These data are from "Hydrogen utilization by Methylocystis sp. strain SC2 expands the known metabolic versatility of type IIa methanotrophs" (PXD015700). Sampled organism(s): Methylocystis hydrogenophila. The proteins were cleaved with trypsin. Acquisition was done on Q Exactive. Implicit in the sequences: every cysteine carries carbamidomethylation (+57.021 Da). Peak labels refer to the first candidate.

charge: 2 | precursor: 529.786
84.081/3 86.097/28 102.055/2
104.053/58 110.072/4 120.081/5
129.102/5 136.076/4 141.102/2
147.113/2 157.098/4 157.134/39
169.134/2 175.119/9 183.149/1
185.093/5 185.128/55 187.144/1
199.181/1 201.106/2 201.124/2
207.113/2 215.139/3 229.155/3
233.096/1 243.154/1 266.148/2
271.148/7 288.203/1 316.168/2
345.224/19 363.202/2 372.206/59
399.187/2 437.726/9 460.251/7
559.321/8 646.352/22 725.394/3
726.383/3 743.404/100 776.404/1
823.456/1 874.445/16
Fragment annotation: 175.119 y1, 288.203 y2, 345.224 y3, 460.251 y4, 559.321 y5, 646.352 y6, 743.404 y7, 372.206 y7^2, 874.445 y8, 437.726 y8^2, 185.128 b2, 316.168 b3, 725.394 y7-H2O, 726.383 y7-NH3, 363.202 y7-H2O^2, 157.134 a2, 157.098 int PS-CO, 185.093 int PS, 399.187 int PSVD, 86.097 immonium L/I, 104.053 immonium M
Proposed peptide: ALMPSVDGLR
P(correct): 0.90
Next best: AIMPSVDGLR, 0.05
The sequence fits with Ile and with Leu.
Mods: none
Calculated monoisotopic mass: 1057.5590 Da
Share of listed intensity explained: 89%
Neutral mass: 1057.557 Da
Order not fixed by the main ion series: A1-L2